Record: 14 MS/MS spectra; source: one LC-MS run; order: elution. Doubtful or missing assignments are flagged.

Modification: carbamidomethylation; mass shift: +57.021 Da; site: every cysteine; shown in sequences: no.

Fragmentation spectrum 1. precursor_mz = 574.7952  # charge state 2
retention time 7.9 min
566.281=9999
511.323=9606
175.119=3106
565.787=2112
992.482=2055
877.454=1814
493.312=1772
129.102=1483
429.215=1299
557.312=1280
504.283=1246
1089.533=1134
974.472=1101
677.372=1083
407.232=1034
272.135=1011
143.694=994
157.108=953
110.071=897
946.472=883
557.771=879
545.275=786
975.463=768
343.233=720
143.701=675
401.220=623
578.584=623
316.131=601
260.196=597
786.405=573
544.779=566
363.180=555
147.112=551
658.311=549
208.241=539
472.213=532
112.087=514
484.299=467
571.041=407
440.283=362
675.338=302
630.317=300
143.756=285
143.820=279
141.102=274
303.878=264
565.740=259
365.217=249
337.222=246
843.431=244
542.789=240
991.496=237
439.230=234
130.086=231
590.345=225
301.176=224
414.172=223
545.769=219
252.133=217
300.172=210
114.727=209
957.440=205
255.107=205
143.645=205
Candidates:
#1 RN[Deamidated]AESVKGMR - 0.99
PTMs: deamidation on N2; Monoisotopic mass: 1147.5768 Da; Precursor error: -0.8 ppm; Observed mass: 1147.576 Da
Fragment matches: 112.087 [Imm-R-17], 157.108 [y1-18], 175.119 [y1], 255.107 [b2-17], 272.135 [b2], 363.180 [y3], 439.230 [y8^2], 472.213 [b4], 565.787 [prec-18^2], 566.281 [prec-17^2], 590.345 [y5], 630.317 [a6], 658.311 [b6], 677.372 [y6], 786.405 [b7], 843.431 [b8], 877.454 [y8], 946.472 [a9], 957.440 [b9-17], 974.472 [b9], 975.463 [y9-17], 992.482 [y9]

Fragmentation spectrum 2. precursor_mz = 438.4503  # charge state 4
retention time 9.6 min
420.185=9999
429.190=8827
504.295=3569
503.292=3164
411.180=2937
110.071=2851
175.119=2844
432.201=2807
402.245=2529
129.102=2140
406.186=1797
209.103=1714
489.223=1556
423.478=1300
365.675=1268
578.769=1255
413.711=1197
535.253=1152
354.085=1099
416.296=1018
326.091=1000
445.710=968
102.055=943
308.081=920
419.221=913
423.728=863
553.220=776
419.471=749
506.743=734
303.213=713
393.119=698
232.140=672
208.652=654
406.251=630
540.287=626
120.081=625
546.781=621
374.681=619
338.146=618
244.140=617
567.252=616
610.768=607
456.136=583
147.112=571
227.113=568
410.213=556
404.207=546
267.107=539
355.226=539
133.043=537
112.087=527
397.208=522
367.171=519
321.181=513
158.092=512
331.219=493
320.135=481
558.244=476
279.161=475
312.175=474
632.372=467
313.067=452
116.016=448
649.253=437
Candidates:
#1 SRMGPSGGEGM[Oxidation]EPERR isolated at M+2 - 0.99
PTMs: oxidation on M11; Monoisotopic mass: 1747.7730 Da; Taxon: Homo sapiens; Observed mass: 1749.772 Da (M+2 peak)
Fragment matches: 102.055 [Imm-E], 112.087 [Imm-R-17], 158.092 [y1-17], 175.119 [y1], 227.113 [b2-17], 244.140 [b2], 279.161 [y4^2], 331.219 [y2], 404.207 [a4], 413.711 [y7-64^2], 432.201 [b4], 445.710 [y7^2], 535.253 [y10-64^2], 540.287 [y4-17], 558.244 [y10-18^2], 567.252 [y10^2], 578.769 [y11-64^2], 610.768 [y11^2]

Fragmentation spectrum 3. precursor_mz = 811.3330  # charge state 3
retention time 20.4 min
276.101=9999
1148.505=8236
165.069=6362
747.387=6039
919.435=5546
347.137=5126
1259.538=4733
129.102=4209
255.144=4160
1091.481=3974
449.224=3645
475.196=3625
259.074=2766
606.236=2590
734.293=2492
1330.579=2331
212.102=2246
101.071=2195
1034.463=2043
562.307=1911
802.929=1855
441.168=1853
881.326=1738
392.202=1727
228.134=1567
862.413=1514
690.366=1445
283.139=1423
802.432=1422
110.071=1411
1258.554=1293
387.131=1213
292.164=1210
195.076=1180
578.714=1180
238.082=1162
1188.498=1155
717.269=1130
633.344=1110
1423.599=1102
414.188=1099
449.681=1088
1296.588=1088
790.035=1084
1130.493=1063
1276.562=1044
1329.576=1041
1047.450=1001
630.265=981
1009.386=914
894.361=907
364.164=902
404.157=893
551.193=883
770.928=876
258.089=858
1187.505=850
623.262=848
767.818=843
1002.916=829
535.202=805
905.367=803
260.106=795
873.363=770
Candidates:
#1 M[Oxidation]QAQMQM[Dioxidation]QMQGGDGDGGALGHHV - 0.45
#2 M[Oxidation]QAQMQMQM[Dioxidation]QGGDGDGGALGHHV - 0.40
Taxon: Homo sapiens; Observed mass: 2430.977 Da
Fragment matches (first sequence): 101.071 [Imm-Q], 110.071 [Imm-H], 212.102 [b2-64], 255.144 [y2], 258.089 [b2-18], 259.074 [b2-17], 260.106 [int. QM], 276.101 [b2], 283.139 [b3-64], 347.137 [b3], 392.202 [y3], 449.224 [y4], 475.196 [b4], 551.193 [int. QMQM[Dioxidation]], 562.307 [y5], 606.236 [b5], 630.265 [y14-17^2], 633.344 [y6], 690.366 [y7], 717.269 [b6-17], 734.293 [b6], 747.387 [y8], 862.413 [y9], 905.367 [y18-17^2], 919.435 [y10], 1034.463 [y11], 1091.481 [y12], 1130.493 [y13-18], 1148.505 [y13], 1258.554 [y14-18], 1259.538 [y14-17], 1276.562 [y14]

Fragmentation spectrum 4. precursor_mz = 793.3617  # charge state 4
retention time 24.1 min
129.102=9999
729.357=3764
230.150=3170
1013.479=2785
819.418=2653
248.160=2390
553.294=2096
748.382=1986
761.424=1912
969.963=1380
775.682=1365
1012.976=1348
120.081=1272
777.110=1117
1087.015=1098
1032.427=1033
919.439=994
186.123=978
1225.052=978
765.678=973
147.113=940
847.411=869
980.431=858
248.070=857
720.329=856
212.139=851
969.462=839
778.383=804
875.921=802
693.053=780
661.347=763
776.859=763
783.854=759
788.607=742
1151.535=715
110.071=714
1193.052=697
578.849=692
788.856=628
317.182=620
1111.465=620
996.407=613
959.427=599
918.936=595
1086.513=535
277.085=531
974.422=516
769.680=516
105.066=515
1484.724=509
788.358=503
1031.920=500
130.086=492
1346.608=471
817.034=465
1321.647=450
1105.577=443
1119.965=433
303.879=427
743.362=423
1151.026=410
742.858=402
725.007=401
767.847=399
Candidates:
#1 TKSCSGVM[Oxidation]EFSTSGHAYTDTGKASGNLETK isolated at M+3 - 0.99
PTMs: oxidation on M8; Monoisotopic mass: 3166.4183 Da; Taxon: Homo sapiens; Observed mass: 3169.418 Da (M+3 peak)
Fragment matches: 110.071 [Imm-H], 120.081 [Imm-F], 129.102 [y1-18], 130.086 [y1-17], 147.113 [y1], 212.139 [b2-18], 230.150 [b2], 248.160 [y2], 317.182 [b3], 553.294 [y11^2], 661.347 [y6], 720.329 [b7], 742.858 [y14^2], 743.362 [y14^2 iso1], 748.382 [y7], 778.383 [y15^2], 788.358 [prec-17^4], 788.607 [prec-17^4 iso1], 788.856 [prec-17^4 iso2], 819.418 [y8], 918.936 [y18^2], 919.439 [y18^2 iso1], 969.462 [y19^2], 969.963 [y19^2 iso1], 974.422 [b18^2], 996.407 [b9], 1012.976 [y20^2], 1013.479 [y20^2 iso1], 1031.920 [b19^2], 1032.427 [b19^2 iso1], 1086.513 [y21^2], 1087.015 [y21^2 iso1], 1105.577 [y11], 1151.026 [y22^2], 1151.535 [y22^2 iso1], 1321.647 [y13], 1484.724 [y14]

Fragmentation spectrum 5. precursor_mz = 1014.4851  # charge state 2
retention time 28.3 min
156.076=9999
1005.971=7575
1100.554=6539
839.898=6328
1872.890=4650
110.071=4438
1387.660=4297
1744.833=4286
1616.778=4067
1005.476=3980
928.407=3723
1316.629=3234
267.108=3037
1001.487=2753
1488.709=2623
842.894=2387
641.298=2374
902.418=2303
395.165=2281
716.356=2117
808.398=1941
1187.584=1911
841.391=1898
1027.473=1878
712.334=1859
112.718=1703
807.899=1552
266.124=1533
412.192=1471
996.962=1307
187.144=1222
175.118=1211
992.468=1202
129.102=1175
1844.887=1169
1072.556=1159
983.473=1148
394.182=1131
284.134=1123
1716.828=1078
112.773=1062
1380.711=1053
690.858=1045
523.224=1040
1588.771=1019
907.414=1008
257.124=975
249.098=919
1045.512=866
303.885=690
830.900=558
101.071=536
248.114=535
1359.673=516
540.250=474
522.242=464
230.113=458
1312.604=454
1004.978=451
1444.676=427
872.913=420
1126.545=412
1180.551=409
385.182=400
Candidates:
#1 TIETRDGEVVSEATQQQH - 0.99
PTMs: none; Monoisotopic mass: 2026.9556 Da; Precursor error: +0.0 ppm; Taxon: Homo sapiens; Observed mass: 2026.956 Da; Termini: one end was not made by the enzyme
Fragment matches: 101.071 [Imm-Q], 110.071 [Imm-H], 156.076 [y1], 187.144 [a2], 230.113 [int. TQ], 257.124 [int. QQ], 266.124 [y2-18], 267.108 [y2-17], 284.134 [y2], 385.182 [int. QQQ], 394.182 [y3-18], 395.165 [y3-17], 412.192 [y3], 522.242 [y4-18], 523.224 [y4-17], 540.250 [y4], 641.298 [y5], 712.334 [y6], 716.356 [b6], 842.894 [y15^2], 872.913 [b16^2], 902.418 [b8], 907.414 [y16^2], 928.407 [y8], 983.473 [b9-18], 1001.487 [b9], 1005.476 [prec-18^2], 1005.971 [prec-17^2], 1027.473 [y9], 1072.556 [a10], 1100.554 [b10], 1126.545 [y10], 1187.584 [b11], 1312.604 [y12], 1316.629 [b12], 1359.673 [a13], 1387.660 [b13], 1488.709 [b14], 1588.771 [a15], 1616.778 [b15], 1716.828 [a16], 1744.833 [b16], 1844.887 [a17], 1872.890 [b17]

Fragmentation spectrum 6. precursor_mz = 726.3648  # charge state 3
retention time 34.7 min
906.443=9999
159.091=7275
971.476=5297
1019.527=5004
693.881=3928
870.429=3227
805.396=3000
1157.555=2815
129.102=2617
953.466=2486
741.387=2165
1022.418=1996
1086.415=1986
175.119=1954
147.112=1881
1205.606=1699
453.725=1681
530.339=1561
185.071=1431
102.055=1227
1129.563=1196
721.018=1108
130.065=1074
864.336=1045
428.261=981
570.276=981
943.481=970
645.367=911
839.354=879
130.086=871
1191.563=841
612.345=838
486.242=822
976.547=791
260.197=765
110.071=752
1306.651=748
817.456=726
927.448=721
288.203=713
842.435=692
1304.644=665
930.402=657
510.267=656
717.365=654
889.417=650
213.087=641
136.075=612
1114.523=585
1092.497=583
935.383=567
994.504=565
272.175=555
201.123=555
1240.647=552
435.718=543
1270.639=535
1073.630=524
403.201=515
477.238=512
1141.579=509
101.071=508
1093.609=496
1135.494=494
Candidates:
#1 RLASPSEETWITCDNKIR isolated at M+1 - 0.99
PTMs: only the fixed ones; Monoisotopic mass: 2175.0743 Da; Taxon: Homo sapiens; Observed mass: 2176.073 Da (M+1 peak)
Fragment matches: 102.055 [Imm-E], 159.091 [Imm-W], 175.119 [y1], 288.203 [y2], 403.201 [y6^2], 428.261 [b4], 435.718 [b8^2], 453.725 [y7^2], 477.238 [b9-18^2], 486.242 [b9^2], 510.267 [y8^2], 530.339 [y4], 570.276 [b10-18^2], 612.345 [b6], 645.367 [y5], 741.387 [b7], 805.396 [y6], 842.435 [a8], 870.429 [b8], 889.417 [y7-17], 906.443 [y7], 943.481 [a9], 953.466 [b9-18], 971.476 [b9], 1019.527 [y8], 1129.563 [a10], 1157.555 [b10], 1205.606 [y9], 1270.639 [b11], 1306.651 [y10]

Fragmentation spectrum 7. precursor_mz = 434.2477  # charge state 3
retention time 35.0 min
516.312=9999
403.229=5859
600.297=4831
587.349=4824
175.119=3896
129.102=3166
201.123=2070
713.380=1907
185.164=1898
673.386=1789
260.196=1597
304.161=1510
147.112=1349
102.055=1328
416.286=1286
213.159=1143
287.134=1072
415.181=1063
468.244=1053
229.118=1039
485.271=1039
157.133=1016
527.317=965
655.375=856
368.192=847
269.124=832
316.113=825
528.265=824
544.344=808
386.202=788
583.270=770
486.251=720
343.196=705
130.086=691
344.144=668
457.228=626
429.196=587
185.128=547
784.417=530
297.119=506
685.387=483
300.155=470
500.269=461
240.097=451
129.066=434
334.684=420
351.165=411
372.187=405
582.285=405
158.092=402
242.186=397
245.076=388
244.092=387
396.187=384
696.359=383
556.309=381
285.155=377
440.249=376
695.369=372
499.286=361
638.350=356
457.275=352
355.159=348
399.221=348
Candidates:
#1 IVEDAVEQGVLK isolated at M+1 - 0.90
PTMs: none; Monoisotopic mass: 1298.7082 Da; Taxon: Homo sapiens; Observed mass: 1299.721 Da (M+1 peak)
Fragment matches: 102.055 [Imm-E], 129.102 [y1-18], 130.086 [y1-17], 147.112 [y1], 185.164 [a2], 213.159 [b2], 242.186 [y2-18], 260.196 [y2], 416.286 [y4], 457.228 [b4], 500.269 [a5], 527.317 [y5-17], 528.265 [b5], 544.344 [y5], 655.375 [y6-18], 673.386 [y6]

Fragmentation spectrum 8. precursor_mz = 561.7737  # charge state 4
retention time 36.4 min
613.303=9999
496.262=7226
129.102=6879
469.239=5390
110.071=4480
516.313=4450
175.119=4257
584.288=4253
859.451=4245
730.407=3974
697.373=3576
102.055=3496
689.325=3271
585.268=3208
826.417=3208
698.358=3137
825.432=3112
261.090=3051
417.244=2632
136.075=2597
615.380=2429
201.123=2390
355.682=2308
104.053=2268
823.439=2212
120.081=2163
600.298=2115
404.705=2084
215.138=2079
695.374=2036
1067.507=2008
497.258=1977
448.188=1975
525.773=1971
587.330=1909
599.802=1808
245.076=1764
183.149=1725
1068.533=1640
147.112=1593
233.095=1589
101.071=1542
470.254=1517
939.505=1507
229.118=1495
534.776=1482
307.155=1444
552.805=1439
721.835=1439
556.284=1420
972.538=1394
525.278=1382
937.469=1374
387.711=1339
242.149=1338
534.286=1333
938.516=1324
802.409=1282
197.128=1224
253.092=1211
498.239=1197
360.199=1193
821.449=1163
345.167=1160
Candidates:
#1 KKMEGDLNEMEIQ[Deamidated]LSHANR - 0.85
#2 KKMEGDLN[Deamidated]EMEIQLSHANR - 0.10
PTMs: deamidation on Q13; Monoisotopic mass: 2243.0675 Da; Precursor error: -0.8 ppm; Observed mass: 2243.066 Da
Fragment matches (first sequence): 102.055 [Imm-E], 104.053 [Imm-M], 110.071 [Imm-H], 129.102 [b2^2], 175.119 [y1], 345.167 [b6^2], 360.199 [y3], 404.705 [y7-18^2], 470.254 [y8^2], 497.258 [y4], 525.773 [y9-18^2], 534.776 [y9^2], 556.284 [b5-18], 584.288 [y5], 600.298 [y10^2], 689.325 [b6], 697.373 [y6], 721.835 [y12^2], 802.409 [b7], 826.417 [y7], 939.505 [y8], 1068.533 [y9]

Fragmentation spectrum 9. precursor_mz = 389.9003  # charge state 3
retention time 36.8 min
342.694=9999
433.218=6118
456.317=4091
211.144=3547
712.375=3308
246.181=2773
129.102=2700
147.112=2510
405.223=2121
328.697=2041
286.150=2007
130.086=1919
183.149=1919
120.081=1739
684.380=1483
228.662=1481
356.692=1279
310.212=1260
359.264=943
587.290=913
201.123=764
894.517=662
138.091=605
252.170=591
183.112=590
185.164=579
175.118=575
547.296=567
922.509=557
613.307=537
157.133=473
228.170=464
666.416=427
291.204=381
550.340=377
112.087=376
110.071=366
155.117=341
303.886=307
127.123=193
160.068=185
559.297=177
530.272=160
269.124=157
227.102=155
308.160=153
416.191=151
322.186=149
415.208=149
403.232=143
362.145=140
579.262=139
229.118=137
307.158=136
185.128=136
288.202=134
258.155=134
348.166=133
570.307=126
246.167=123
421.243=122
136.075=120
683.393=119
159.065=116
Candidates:
#1 REFPT[Dehydrated]VPLVK - 0.90
PTMs: dehydration on T5; Monoisotopic mass: 1166.6812 Da; Precursor error: -1.8 ppm; Taxon: Homo sapiens; Observed mass: 1166.679 Da
Fragment matches: 112.087 [Imm-R-17], 120.081 [Imm-F], 129.102 [y1-18], 130.086 [y1-17], 147.112 [y1], 155.117 [int. T[Dehydrated]V-28], 183.112 [int. T[Dehydrated]V], 183.149 [int. PL-28], 211.144 [int. PL], 228.170 [y2-18], 228.662 [y4^2], 246.181 [y2], 258.155 [a2], 269.124 [b2-17], 286.150 [b2], 307.158 [b5^2], 310.212 [int. VPL], 356.692 [b6^2], 359.264 [y3], 415.208 [b3-18], 416.191 [b3-17], 433.218 [b3], 456.317 [y4], 530.272 [b4], 613.307 [b5], 684.380 [a6], 712.375 [b6], 894.517 [a8], 922.509 [b8]

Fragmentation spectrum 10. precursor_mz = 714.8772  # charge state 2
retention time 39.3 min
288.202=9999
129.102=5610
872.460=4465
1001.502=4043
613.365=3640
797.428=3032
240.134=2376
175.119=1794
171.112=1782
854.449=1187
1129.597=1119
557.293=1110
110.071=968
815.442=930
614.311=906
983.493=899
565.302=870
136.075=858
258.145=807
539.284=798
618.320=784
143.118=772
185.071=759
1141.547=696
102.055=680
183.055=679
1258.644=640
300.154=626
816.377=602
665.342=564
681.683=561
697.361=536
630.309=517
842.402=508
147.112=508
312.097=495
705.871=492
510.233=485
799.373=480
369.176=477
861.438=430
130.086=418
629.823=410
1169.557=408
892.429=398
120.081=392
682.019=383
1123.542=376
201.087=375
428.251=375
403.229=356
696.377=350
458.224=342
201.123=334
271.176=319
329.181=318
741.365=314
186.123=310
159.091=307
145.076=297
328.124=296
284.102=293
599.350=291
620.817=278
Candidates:
#1 VAEKEGW[Oxidation]PLDIR - 0.90
PTMs: oxidation on W7; Monoisotopic mass: 1427.7409 Da; Precursor error: -0.7 ppm; Taxon: Homo sapiens; Observed mass: 1427.740 Da
Fragment matches: 102.055 [Imm-E], 143.118 [a2], 159.091 [Imm-W], 171.112 [b2], 175.119 [y1], 201.087 [int. AE], 240.134 [int. EK-18], 258.145 [int. EK], 271.176 [y2-17], 288.202 [y2], 300.154 [b3], 329.181 [int. AEK], 403.229 [y3], 428.251 [b4], 458.224 [int. AEKE], 539.284 [b5-18], 557.293 [b5], 565.302 [y9^2], 613.365 [y5], 614.311 [b6], 620.817 [y10-18^2], 629.823 [y10^2], 665.342 [y11^2], 705.871 [prec-18^2], 797.428 [y6-18], 815.442 [y6], 854.449 [y7-18], 872.460 [y7], 983.493 [y8-18], 1001.502 [y8], 1123.542 [b10-18], 1129.597 [y9], 1141.547 [b10], 1258.644 [y10]

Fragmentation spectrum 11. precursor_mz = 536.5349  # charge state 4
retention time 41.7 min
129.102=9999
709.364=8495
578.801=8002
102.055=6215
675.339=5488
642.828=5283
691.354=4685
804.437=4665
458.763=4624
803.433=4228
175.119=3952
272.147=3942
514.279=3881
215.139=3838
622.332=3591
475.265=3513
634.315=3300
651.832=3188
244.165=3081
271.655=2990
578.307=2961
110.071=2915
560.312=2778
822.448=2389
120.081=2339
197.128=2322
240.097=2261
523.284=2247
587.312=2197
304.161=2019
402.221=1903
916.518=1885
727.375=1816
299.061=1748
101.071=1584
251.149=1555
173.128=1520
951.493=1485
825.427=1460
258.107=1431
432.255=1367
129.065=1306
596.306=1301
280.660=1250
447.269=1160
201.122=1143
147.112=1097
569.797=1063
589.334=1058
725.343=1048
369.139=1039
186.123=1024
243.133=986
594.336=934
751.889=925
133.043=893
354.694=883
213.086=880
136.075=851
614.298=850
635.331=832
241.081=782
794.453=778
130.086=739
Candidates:
#1 ELLHFSIEQEIKDQKER isolated at M+1 - 0.99
PTMs: none; Monoisotopic mass: 2141.1117 Da; Taxon: Homo sapiens; Observed mass: 2142.110 Da (M+1 peak)
Fragment matches: 101.071 [Imm-Q], 102.055 [a1], 110.071 [Imm-H], 120.081 [Imm-F], 173.128 [int. SI-28], 175.119 [y1], 201.122 [int. SI], 215.139 [a2], 240.097 [int. EQ-18], 243.133 [b2], 251.149 [int. LH], 258.107 [int. EQ], 271.655 [y4-18^2], 272.147 [y4-17^2], 280.660 [y4^2], 304.161 [y2], 402.221 [y6^2], 432.255 [y3], 458.763 [y7^2], 475.265 [b4-18], 514.279 [y8-18^2], 523.284 [y8^2], 560.312 [y4], 578.307 [y9-18^2], 578.801 [y9-17^2], 587.312 [y9^2], 596.306 [y14^3], 622.332 [b5-18], 642.828 [y10-18^2], 651.832 [y10^2], 675.339 [y5], 709.364 [b6-18], 727.375 [b6], 751.889 [y12^2], 803.433 [y6], 804.437 [y6 iso1], 822.448 [b7-18], 825.427 [y13^2], 916.518 [y7], 951.493 [b8-18]

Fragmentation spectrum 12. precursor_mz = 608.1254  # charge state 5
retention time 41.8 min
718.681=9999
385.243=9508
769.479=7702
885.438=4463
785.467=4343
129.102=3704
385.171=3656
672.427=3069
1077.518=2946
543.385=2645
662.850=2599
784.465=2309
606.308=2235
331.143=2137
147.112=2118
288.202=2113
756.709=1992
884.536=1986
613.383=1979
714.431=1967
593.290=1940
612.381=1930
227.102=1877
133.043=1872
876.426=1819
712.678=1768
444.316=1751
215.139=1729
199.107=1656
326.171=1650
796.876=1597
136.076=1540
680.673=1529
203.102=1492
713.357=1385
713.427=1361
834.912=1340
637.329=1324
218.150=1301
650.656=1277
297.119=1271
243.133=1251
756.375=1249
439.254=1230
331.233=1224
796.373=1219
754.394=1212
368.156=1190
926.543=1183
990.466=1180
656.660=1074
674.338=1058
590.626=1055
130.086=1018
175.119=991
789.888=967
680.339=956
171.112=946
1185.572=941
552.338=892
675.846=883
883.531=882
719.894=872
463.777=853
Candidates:
#1 LYREQGENIKHHYTPTADLPEVLLAK isolated at M+1 - 0.99
PTMs: none; Monoisotopic mass: 3034.5876 Da; Taxon: Homo sapiens; Observed mass: 3035.591 Da (M+1 peak)
Fragment matches: 129.102 [y1-18], 130.086 [y1-17], 136.076 [Imm-Y], 147.112 [y1], 171.112 [int. TP-28], 199.107 [int. TP], 218.150 [y2], 227.102 [int. PE], 326.171 [int. DLP], 331.233 [y3], 385.171 [int. PTAD], 385.243 [y7^2], 439.254 [int. LPEV], 444.316 [y4], 543.385 [y5], 552.338 [int. PEVLL], 590.626 [b14^3], 656.660 [b16^3], 672.427 [y6], 675.846 [b11-18^2], 680.339 [b17^3], 680.673 [b17^3 iso1], 718.681 [b18^3], 756.375 [b19^3], 756.709 [b19^3 iso1], 769.479 [y7], 834.912 [b13^2], 876.426 [b7], 885.438 [b14^2], 990.466 [b8], 1077.518 [b18^2]

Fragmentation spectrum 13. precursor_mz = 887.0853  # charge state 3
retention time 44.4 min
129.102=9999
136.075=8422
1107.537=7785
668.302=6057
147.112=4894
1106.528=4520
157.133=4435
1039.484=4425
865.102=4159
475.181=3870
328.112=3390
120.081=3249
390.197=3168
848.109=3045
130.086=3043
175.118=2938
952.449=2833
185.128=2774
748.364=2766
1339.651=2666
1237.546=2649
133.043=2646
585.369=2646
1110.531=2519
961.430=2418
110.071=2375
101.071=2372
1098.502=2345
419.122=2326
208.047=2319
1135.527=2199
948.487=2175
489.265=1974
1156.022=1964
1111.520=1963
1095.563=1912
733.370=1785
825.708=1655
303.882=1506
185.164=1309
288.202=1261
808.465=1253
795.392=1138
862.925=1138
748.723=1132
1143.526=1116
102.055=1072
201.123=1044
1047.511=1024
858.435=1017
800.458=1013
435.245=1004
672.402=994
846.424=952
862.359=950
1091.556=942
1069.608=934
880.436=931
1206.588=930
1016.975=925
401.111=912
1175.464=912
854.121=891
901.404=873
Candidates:
#1 ALYDYEGQEHDELSFKAGDELTK isolated at M+1 - 0.90
PTMs: none; Monoisotopic mass: 2657.2133 Da; Taxon: Homo sapiens; Observed mass: 2658.234 Da (M+1 peak)
Fragment matches: 101.071 [Imm-Q], 102.055 [Imm-E], 110.071 [Imm-H], 120.081 [Imm-F], 129.102 [y1-18], 130.086 [y1-17], 136.075 [Imm-Y], 147.112 [y1], 157.133 [a2], 185.128 [b2], 733.370 [y7], 795.392 [y14^2], 952.449 [y17^2], 1016.975 [y18^2], 1095.563 [y10], 1098.502 [y19^2], 1156.022 [y20^2], 1237.546 [y21^2]

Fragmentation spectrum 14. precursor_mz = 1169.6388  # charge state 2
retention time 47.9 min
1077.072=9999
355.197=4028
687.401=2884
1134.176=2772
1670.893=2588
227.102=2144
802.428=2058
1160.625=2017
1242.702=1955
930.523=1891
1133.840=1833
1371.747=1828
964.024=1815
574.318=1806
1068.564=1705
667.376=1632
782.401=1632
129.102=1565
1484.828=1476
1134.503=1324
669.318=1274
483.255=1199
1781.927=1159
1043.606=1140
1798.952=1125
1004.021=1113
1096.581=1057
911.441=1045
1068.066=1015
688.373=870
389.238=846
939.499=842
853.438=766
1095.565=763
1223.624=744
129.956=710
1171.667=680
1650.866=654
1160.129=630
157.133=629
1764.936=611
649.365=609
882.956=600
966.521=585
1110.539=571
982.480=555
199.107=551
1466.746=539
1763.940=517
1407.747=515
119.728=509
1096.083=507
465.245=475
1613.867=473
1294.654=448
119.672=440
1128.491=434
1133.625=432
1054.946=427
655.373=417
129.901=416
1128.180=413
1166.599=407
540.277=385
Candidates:
#1 ALPEKQGEIEAQIKDLGQLEK isolated at M+1 - 0.99
PTMs: none; Monoisotopic mass: 2336.2587 Da; Taxon: Homo sapiens; Observed mass: 2337.263 Da (M+1 peak)
Fragment matches: 129.102 [y1-18], 157.133 [a2], 199.107 [int. PE-28], 227.102 [int. PE], 355.197 [int. PEK], 389.238 [y3], 483.255 [int. PEKQ], 540.277 [int. PEKQG], 574.318 [y5], 649.365 [b6-18], 667.376 [b6], 669.318 [int. PEKQGE], 687.401 [y6], 802.428 [y7], 853.438 [b8], 930.523 [y8], 964.024 [y17^2], 966.521 [b9], 1043.606 [y9], 1068.066 [y19-18^2], 1068.564 [y19-17^2], 1077.072 [y19^2], 1095.565 [b10], 1096.083 [b20^2], 1096.581 [b20^2 iso1], 1160.129 [prec-18^2], 1160.625 [prec-17^2], 1166.599 [b11], 1171.667 [y10], 1242.702 [y11], 1294.654 [b12], 1371.747 [y12], 1407.747 [b13], 1484.828 [y13], 1613.867 [y14], 1650.866 [b15], 1670.893 [y15], 1763.940 [b16], 1764.936 [b16 iso1], 1781.927 [y16-17], 1798.952 [y16]

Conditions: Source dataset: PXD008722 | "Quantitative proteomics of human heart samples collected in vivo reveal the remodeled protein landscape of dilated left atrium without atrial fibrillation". In terms of species, the sample is from Homo sapiens. Conditions of this sample: material: right atrium biopsy; clinical group: mitral valve regurgitation; fraction: 12. Proteolysis was carried out with trypsin. Tandem mass spectra were obtained on Q Exactive by means of HCD fragmentation.